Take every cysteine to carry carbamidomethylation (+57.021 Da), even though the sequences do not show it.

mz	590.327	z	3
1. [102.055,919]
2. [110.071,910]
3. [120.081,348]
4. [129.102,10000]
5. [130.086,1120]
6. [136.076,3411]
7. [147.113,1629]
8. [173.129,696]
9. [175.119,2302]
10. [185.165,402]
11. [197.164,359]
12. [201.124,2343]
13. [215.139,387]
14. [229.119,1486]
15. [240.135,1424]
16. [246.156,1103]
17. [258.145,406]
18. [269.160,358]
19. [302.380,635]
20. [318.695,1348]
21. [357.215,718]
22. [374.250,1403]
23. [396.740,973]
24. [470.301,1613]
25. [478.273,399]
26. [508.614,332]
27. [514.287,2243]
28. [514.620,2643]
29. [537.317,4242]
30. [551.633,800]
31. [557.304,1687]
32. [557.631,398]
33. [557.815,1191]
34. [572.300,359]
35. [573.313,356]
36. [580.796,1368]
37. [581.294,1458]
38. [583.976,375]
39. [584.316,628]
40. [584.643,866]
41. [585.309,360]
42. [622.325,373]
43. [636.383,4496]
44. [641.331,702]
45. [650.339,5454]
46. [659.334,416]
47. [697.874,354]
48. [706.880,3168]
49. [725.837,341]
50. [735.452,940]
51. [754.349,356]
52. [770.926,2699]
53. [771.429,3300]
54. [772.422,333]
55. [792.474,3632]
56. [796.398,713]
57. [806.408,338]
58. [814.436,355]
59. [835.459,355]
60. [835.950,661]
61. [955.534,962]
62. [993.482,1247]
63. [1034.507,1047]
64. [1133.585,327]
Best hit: VEKIGEGTYGVVYKAR (prob. 0.99)
Formula: C80H129N21O24; Organism: Homo sapiens; Precursor neutral mass: 1767.959 Da; Residues whose order the peaks leave open: G5-E6, G7-T8
Annotated peaks: 650.339: y12++ | 636.383: y5 | 537.317: y4 | 792.474: y7 | 136.076: imm Y | 771.429: y14++ isotope | 706.880: y13++ | 770.926: y14++ | 514.620: y14+++ isotope | 201.124: a2 | 175.119: y1 | 514.287: y14+++ | 557.304: y10++ | 470.301: b4 | 229.119: b2 | 240.135: internal-EK-H2O | 374.250: y3 | 318.695: y5++ | 246.156: y2 | 1034.507: b10 | 396.740: y7++ | 955.534: y8 | 735.452: y6 | 102.055: imm E | 584.643: prec-NH3+++ | 357.215: b3 | 641.331: y12-H2O++ | 584.316: prec-H2O+++ | 258.145: internal-EK | 478.273: y8++ | 269.160: y4++ | 835.459: y15++ | 814.436: b8 | 697.874: y13-H2O++ | 1133.585: b11

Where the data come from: Derived from Homo sapiens. Sample details: material: cultured breast cancer cells. Proteins were digested with trypsin. Which fragmentation method? HCD.